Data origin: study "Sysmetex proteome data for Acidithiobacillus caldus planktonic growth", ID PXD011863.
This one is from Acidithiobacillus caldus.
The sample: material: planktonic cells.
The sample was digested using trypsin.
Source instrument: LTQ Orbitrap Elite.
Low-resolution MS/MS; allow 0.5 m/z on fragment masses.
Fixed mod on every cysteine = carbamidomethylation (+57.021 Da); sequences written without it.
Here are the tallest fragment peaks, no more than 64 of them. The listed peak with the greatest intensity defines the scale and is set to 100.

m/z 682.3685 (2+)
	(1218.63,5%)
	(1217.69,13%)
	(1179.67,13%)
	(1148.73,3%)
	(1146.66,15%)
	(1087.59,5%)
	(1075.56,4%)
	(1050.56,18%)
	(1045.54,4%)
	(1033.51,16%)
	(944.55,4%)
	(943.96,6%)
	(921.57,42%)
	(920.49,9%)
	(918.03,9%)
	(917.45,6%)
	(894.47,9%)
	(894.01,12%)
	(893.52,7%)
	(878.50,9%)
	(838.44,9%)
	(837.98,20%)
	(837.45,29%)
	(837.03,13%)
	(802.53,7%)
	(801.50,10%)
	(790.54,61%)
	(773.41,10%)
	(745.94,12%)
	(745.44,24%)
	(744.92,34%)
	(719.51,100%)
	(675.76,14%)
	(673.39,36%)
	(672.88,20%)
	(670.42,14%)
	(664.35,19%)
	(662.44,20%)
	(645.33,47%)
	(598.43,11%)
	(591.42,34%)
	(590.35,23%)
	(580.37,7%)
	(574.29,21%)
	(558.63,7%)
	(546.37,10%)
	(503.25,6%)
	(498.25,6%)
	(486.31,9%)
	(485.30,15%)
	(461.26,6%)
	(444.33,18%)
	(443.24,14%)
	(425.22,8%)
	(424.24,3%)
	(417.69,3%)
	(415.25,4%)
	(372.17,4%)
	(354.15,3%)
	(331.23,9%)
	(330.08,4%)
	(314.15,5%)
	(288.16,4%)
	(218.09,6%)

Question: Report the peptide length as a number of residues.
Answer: Its length is 13 residues.

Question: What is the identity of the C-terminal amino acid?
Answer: Lysine, K.

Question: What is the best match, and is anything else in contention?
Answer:
- LAEEMAGAFLLAK (0.99)

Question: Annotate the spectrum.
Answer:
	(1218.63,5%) b12 isotope
	(1217.69,13%) b12
	(1179.67,13%) y11
	(1148.73,3%) ?
	(1146.66,15%) b11
	(1087.59,5%) ?
	(1075.56,4%) ?
	(1050.56,18%) y10
	(1045.54,4%) ?
	(1033.51,16%) b10
	(944.55,4%) ?
	(943.96,6%) ?
	(921.57,42%) y9
	(920.49,9%) b9
	(918.03,9%) ?
	(917.45,6%) ?
	(894.47,9%) ?
	(894.01,12%) ?
	(893.52,7%) ?
	(878.50,9%) ?
	(838.44,9%) ?
	(837.98,20%) ?
	(837.45,29%) ?
	(837.03,13%) ?
	(802.53,7%) ?
	(801.50,10%) ?
	(790.54,61%) y8
	(773.41,10%) b8
	(745.94,12%) ?
	(745.44,24%) ?
	(744.92,34%) ?
	(719.51,100%) y7
	(675.76,14%) ?
	(673.39,36%) parent-H2O++
	(672.88,20%) ?
	(670.42,14%) ?
	(664.35,19%) ?
	(662.44,20%) y6
	(645.33,47%) b6
	(598.43,11%) ?
	(591.42,34%) y5
	(590.35,23%) y11++
	(580.37,7%) ?
	(574.29,21%) b5
	(558.63,7%) ?
	(546.37,10%) a5
	(503.25,6%) ?
	(498.25,6%) ?
	(486.31,9%) ?
	(485.30,15%) ?
	(461.26,6%) y9++
	(444.33,18%) y4
	(443.24,14%) b4
	(425.22,8%) b4-H2O
	(424.24,3%) ?
	(417.69,3%) ?
	(415.25,4%) a4
	(372.17,4%) ?
	(354.15,3%) ?
	(331.23,9%) y3
	(330.08,4%) ?
	(314.15,5%) ?
	(288.16,4%) ?
	(218.09,6%) y2

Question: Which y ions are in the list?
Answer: y2, y3, y4, y5, y6, y7, y8, y9, y10 and y11.

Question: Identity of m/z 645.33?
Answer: The m/z 645.33 peak is b6, meaning the first 6 residues (LAEEMA), charge 1+.

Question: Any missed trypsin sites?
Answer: Zero missed sites.